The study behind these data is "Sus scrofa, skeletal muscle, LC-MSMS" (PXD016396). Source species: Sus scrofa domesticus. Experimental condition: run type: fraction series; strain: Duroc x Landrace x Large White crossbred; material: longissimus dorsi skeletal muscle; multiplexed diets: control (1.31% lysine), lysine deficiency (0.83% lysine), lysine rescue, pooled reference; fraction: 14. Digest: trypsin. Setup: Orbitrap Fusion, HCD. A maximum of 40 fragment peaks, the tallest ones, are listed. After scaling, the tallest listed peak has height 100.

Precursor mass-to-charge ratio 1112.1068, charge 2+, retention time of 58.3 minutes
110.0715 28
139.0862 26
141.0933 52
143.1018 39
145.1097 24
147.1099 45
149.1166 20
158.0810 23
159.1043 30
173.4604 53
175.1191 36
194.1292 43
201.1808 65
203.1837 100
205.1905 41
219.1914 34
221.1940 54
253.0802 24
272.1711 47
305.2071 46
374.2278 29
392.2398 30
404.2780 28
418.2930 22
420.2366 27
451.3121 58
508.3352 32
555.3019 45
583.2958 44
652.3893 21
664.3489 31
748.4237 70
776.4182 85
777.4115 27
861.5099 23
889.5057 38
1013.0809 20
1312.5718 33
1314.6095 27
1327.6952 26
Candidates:
1) [iTRAQ8plex]-YDLQSQILYTADGK[iTRAQ8plex] (long shot, 30%)
2) [iTRAQ8plex]-YSHVQEVQERLNFLR selected as M+1 (long shot, 10%)
More than one sequence is compatible with the scan.
Fragment annotation (best match): y1 +K[iTRAQ8plex] at 451.3121; y2 +G at 508.3352; b2 +[iTRAQ8plex]-YD at 583.2958; a2 at 555.3019